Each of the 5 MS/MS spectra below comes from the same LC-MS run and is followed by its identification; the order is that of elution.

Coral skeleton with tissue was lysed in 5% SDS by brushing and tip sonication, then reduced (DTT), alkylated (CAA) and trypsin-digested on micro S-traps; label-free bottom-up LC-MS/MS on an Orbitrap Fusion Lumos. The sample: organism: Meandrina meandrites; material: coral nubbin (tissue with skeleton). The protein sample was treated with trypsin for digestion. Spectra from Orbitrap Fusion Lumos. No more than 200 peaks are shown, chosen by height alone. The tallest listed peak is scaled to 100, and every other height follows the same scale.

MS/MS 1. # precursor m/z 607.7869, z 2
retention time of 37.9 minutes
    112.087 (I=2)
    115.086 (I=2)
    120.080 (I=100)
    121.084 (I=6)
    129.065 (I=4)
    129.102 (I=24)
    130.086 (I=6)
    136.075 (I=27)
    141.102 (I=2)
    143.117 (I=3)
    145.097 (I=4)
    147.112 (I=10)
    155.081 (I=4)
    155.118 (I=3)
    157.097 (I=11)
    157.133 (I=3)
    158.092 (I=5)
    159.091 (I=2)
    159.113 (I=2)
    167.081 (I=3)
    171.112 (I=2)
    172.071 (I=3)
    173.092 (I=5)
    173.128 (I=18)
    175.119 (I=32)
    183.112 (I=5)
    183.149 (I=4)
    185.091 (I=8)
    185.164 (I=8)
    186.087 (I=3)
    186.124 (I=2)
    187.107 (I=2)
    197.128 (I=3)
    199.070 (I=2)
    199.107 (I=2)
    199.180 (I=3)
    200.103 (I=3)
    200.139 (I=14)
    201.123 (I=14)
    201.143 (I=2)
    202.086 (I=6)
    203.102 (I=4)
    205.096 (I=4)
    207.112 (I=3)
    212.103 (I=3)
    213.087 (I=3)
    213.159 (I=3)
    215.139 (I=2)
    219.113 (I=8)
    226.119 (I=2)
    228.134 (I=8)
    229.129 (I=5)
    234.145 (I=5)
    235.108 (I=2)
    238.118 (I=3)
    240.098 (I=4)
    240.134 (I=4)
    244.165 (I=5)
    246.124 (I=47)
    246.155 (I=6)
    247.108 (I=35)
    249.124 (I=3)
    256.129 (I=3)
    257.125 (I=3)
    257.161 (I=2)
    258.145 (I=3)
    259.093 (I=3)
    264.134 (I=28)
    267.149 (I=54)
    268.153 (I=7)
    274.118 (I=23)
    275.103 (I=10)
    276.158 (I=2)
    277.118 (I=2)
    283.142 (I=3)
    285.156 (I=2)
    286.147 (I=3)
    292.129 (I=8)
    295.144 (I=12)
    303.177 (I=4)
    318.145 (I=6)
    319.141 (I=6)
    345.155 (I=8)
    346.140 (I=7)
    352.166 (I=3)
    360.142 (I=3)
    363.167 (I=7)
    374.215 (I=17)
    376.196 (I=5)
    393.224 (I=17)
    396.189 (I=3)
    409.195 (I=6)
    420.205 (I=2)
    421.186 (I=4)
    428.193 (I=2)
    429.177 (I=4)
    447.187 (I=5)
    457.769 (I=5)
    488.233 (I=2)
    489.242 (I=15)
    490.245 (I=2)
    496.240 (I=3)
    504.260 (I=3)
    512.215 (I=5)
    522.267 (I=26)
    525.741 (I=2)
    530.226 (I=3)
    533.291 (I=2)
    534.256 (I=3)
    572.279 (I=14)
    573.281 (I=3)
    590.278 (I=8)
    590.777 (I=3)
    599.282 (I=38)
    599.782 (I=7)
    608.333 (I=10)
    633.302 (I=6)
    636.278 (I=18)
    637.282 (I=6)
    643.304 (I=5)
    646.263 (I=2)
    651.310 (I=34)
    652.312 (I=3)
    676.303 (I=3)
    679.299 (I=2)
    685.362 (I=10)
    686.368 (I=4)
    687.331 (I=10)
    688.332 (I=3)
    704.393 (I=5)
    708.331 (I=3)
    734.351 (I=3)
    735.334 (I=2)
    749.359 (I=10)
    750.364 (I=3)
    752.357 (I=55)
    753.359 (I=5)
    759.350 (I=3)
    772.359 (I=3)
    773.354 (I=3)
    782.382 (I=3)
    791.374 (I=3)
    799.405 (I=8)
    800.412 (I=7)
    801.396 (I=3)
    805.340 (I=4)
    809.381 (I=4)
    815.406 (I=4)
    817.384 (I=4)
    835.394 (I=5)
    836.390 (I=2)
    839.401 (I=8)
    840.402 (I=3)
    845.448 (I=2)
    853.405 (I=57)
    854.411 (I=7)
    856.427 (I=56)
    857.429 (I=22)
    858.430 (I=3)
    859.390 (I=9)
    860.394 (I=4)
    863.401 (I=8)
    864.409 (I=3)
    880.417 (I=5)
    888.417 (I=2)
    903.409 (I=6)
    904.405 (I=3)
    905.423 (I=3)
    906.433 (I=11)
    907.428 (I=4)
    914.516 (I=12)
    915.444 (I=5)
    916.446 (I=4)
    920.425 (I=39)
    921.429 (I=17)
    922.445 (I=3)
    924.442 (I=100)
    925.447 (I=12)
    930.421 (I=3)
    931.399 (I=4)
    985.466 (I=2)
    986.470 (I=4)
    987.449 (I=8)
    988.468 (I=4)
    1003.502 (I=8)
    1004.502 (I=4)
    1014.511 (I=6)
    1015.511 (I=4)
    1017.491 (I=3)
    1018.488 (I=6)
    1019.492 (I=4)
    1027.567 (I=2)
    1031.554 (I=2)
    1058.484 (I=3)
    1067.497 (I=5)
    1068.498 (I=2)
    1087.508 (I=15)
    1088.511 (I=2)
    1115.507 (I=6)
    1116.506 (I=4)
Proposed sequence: FFGNLM(ox)DAQR
Chance of being right: 0.99
Mass error: +3.5 ppm
Fragment ions: 112.087 R-NH3 immonium, 120.080 F immonium, 121.084 F immonium M+1, 158.092 y1-NH3, 175.119 y1, 267.149 a2, 268.153 a2 M+1, 285.156 int. GNL, 286.147 y2-NH3, 295.144 b2, 303.177 y2, 319.141 int. FGN, 352.166 b3, 374.215 y3, 489.242 y4, 490.245 y4 M+1, 525.741 y9-NH3^2+, 534.256 y9^2+, 572.279 y5-CH4SO, 573.281 y5-CH4SO M+1, 636.278 y5, 637.282 y5 M+1, 685.362 y6-CH4SO, 686.368 y6-CH4SO M+1, 749.359 y6, 750.364 y6 M+1, 799.405 y7-CH4SO, 800.412 y7-CH4SO M+1, 856.427 y8-CH4SO, 857.429 y8-CH4SO M+1, 858.430 y8-CH4SO M+2, 863.401 y7, 864.409 y7 M+1, 920.425 y8, 921.429 y8 M+1, 1003.502 y9-CH4SO, 1004.502 y9-CH4SO M+1, 1067.497 y9, 1068.498 y9 M+1

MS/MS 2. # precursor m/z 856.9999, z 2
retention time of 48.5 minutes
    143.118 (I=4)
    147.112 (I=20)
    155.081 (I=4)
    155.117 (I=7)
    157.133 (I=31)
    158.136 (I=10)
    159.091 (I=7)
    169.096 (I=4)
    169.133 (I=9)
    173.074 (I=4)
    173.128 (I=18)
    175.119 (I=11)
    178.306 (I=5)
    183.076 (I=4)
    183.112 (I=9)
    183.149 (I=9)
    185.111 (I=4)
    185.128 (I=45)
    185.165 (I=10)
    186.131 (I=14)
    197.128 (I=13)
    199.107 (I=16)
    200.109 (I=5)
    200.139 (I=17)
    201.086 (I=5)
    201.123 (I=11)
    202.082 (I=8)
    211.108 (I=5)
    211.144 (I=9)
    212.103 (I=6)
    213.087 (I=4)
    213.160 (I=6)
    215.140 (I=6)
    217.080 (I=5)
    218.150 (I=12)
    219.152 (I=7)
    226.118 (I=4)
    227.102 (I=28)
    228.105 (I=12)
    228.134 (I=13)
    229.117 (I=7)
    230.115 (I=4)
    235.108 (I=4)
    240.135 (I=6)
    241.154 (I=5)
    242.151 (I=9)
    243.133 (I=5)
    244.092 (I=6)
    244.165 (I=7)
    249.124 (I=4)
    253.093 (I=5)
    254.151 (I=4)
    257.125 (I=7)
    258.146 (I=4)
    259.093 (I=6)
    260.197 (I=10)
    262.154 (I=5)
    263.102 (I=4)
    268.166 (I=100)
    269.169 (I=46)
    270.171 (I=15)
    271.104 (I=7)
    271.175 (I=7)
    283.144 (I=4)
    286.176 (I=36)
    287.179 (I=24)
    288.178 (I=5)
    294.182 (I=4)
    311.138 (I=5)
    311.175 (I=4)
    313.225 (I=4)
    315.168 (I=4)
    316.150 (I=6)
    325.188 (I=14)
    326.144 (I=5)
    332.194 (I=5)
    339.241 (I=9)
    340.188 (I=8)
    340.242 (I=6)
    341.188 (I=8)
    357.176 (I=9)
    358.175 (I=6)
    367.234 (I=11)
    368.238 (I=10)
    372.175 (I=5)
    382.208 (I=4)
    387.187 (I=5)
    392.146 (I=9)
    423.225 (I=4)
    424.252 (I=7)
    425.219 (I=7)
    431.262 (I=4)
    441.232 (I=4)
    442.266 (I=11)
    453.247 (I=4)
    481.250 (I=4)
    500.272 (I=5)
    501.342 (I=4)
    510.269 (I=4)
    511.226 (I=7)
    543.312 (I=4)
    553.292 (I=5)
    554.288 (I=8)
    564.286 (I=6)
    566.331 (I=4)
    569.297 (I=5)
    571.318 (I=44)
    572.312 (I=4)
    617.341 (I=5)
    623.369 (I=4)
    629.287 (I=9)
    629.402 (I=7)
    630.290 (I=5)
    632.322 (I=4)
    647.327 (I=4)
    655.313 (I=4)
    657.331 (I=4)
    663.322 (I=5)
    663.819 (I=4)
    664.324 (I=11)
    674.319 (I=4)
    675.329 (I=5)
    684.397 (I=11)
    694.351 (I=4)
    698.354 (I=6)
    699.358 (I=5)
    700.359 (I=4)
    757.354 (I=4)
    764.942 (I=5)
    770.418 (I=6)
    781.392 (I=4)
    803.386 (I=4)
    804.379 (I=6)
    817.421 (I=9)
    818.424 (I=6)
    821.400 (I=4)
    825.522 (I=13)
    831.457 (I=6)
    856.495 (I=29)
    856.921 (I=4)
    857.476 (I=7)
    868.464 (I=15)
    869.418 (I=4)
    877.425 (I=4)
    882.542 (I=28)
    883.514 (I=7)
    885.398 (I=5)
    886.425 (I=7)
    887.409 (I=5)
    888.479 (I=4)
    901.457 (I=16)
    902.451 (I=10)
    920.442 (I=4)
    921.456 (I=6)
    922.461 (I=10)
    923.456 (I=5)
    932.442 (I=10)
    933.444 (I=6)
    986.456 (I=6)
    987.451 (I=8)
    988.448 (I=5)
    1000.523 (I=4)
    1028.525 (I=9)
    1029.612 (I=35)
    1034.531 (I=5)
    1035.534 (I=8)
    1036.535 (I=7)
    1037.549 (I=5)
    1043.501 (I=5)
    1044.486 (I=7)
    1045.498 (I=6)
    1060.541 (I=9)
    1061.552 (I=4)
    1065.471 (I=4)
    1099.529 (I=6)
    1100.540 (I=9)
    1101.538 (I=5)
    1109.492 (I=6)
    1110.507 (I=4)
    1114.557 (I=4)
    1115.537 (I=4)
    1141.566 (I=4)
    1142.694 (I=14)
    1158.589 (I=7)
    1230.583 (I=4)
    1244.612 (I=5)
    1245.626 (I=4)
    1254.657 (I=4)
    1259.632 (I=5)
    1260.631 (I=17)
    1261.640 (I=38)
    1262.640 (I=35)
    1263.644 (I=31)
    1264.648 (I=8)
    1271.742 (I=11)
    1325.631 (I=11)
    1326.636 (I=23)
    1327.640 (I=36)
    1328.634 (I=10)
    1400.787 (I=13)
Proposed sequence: IAKEEIFGPVQQIIK
Chance of being right: 0.99
Mass error: -1.2 ppm
Fragment ions: 147.112 y1, 157.133 a2, 158.136 a2 M+1, 185.128 b2, 186.131 b2 M+1, 254.151 int. GPV, 260.197 y2, 313.225 b3, 325.188 int. PVQ, 372.175 int. EEI, 382.208 int. GPVQ, 387.187 int. KEE, 424.252 b4-H2O, 442.266 b4, 453.247 int. PVQQ, 500.272 int. KEEI, 501.342 y4, 543.312 a5, 553.292 b5-H2O, 554.288 b5-NH3, 566.331 int. PVQQI, 571.318 b5, 629.402 y5, 684.397 b6, 764.942 y13^2+, 825.522 y7, 831.457 b7, 882.542 y8, 888.479 b8, 1029.612 y9, 1142.694 y10, 1271.742 y11, 1400.787 y12

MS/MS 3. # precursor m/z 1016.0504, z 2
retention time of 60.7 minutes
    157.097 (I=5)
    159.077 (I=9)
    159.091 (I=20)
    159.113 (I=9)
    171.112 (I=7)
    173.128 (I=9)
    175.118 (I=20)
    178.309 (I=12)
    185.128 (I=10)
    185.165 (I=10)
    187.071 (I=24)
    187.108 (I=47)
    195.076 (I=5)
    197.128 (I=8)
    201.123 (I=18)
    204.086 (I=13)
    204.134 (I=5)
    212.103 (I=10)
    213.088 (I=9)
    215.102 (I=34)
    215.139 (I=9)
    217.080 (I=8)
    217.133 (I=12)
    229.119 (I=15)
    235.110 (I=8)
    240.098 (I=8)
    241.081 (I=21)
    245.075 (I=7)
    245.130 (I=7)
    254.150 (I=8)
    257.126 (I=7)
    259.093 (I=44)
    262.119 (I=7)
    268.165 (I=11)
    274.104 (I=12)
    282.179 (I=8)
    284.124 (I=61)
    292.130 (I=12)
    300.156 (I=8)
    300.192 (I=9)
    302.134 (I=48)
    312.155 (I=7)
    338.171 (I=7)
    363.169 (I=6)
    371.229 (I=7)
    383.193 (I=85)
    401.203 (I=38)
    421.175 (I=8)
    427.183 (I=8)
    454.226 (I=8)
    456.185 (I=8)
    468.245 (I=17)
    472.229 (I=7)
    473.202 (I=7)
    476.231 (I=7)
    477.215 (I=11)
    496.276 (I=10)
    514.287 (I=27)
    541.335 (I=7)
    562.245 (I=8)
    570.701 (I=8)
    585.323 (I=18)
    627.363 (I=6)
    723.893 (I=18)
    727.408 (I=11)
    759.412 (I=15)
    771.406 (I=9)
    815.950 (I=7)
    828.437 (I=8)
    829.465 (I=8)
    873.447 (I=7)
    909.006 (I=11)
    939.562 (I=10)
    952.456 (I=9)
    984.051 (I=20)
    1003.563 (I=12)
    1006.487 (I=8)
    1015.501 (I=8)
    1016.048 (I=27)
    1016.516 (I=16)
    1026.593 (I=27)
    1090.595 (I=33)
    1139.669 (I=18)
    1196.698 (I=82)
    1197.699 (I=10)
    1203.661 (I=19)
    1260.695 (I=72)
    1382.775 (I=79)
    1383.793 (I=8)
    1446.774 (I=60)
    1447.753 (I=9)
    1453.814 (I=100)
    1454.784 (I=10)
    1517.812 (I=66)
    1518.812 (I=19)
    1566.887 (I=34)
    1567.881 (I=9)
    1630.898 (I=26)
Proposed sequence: DVSVIAWGLSLERPTM(ox)IK
Chance of being right: 0.99
Mass error: -0.4 ppm
Fragment ions: 159.091 W immonium, 171.112 int. GL, 173.128 int. LS-CO, 185.128 int. IA, 187.108 a2, 201.123 int. LS, 215.102 b2, 282.179 int. SVI-H2O, 284.124 b3-H2O, 300.192 int. SVI, 302.134 b3, 371.229 int. SVIA, 383.193 b4-H2O, 401.203 b4, 496.276 b5-H2O, 514.287 b5, 541.335 y5-CH4SO, 585.323 b6, 723.893 y12^2+, 727.408 y13-CH4SO^2+, 759.412 y13^2+, 771.406 b7, 815.950 y14^2+, 873.447 y7-NH3, 909.006 y16^2+, 939.562 y8-CH4SO, 984.051 parent-CH4SO^2+, 1003.563 y8, 1016.048 parent^2+, 1026.593 y9-CH4SO, 1090.595 y9, 1196.698 y11-CH4SO, 1197.699 y11-CH4SO M+1, 1203.661 y10, 1260.695 y11, 1382.775 y12-CH4SO, 1446.774 y12, 1453.814 y13-CH4SO, 1517.812 y13, 1518.812 y13 M+1, 1630.898 y14

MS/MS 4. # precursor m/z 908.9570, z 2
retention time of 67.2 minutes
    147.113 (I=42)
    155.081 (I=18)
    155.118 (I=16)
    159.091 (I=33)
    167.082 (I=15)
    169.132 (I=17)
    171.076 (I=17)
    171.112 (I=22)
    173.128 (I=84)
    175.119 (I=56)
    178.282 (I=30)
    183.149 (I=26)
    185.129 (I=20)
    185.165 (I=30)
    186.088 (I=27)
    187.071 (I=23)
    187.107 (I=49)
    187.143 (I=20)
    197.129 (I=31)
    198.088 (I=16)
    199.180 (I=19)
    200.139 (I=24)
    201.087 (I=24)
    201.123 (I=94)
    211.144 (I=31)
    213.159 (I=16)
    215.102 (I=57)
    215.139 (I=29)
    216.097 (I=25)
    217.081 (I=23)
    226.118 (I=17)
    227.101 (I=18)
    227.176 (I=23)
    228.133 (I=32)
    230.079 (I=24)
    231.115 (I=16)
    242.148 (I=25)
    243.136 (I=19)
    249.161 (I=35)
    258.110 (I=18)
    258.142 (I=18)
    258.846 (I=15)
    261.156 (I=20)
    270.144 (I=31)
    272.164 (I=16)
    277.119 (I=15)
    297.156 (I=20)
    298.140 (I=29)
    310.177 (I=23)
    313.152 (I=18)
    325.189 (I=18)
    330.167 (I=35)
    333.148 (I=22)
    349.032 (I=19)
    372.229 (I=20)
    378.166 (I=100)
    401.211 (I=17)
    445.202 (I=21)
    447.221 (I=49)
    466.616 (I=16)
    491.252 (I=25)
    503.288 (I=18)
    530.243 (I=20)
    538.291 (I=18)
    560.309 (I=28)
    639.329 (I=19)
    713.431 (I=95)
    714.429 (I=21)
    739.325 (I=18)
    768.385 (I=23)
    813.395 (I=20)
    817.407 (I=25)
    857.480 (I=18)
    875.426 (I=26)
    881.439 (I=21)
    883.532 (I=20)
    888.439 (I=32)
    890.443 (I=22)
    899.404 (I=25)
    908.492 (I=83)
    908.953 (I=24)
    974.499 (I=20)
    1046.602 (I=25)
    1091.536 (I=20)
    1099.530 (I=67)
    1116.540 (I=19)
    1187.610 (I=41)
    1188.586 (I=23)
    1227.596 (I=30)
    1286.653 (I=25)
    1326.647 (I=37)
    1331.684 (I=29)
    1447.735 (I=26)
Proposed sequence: DVYIVQSLMETDLYK
Chance of being right: 0.99
Mass error: +1.6 ppm
Fragment ions: 147.113 y1, 187.107 a2, 215.102 b2, 310.177 y2, 330.167 int. TDL, 378.166 b3, 491.252 b4, 538.291 y4, 639.329 y5, 768.385 y6, 899.404 y7, 908.953 parent^2+, 1099.530 y9, 1227.596 y10, 1326.647 y11

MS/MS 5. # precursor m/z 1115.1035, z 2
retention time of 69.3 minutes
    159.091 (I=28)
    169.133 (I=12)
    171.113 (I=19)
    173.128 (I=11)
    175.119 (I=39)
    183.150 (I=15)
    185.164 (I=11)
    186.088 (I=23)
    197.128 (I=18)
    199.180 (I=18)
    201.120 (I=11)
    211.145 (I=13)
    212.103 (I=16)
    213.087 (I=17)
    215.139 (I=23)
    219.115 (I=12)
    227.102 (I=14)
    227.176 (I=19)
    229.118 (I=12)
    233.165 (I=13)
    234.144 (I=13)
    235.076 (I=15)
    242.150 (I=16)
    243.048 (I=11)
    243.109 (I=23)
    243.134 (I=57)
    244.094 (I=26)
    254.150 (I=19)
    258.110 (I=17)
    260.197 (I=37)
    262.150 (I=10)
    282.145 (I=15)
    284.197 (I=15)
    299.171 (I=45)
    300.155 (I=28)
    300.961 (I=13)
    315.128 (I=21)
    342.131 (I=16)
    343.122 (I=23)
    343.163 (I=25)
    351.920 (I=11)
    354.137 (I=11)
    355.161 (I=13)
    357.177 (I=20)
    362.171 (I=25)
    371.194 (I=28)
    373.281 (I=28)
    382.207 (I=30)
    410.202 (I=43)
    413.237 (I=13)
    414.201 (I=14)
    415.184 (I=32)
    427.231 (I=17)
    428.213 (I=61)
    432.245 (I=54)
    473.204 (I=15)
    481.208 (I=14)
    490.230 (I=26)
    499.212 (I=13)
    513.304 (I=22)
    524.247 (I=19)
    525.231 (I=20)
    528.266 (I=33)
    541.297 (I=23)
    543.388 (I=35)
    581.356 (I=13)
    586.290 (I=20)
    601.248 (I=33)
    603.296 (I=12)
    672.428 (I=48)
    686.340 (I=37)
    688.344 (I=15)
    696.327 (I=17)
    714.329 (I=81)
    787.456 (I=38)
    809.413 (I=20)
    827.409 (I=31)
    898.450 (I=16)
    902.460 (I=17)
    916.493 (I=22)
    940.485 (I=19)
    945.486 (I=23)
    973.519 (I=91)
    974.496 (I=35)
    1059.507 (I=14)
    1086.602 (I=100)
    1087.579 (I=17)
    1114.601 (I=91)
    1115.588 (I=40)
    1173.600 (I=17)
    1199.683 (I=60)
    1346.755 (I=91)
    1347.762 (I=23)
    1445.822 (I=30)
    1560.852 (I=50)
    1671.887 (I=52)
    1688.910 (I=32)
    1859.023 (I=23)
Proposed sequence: LEQGIQDVFILGEDEGLILK
Chance of being right: 0.99
Mass error: -0.7 ppm
Fragment ions: 215.139 a2, 243.134 b2, 260.197 y2, 282.145 int. LGE-H2O, 284.197 int. ILG, 299.171 int. QGI, 300.155 int. LGE, 315.128 int. EQG, 343.163 int. QDV, 357.177 int. IQD, 362.171 int. DVF, 371.194 b3, 373.281 y3, 410.202 b4-H2O, 413.237 int. ILGE, 414.201 int. GIQD, 415.184 int. LGED, 427.231 int. QGIQ, 428.213 b4, 490.230 int. QDVF, 513.304 a5, 541.297 b5, 543.388 y5, 672.428 y6, 787.456 y7, 916.493 y8, 973.519 y9, 1086.602 y10, 1199.683 y11, 1346.755 y12, 1347.762 y12 M+1, 1445.822 y13, 1560.852 y14, 1671.887 y15-NH3, 1688.910 y15, 1859.023 y17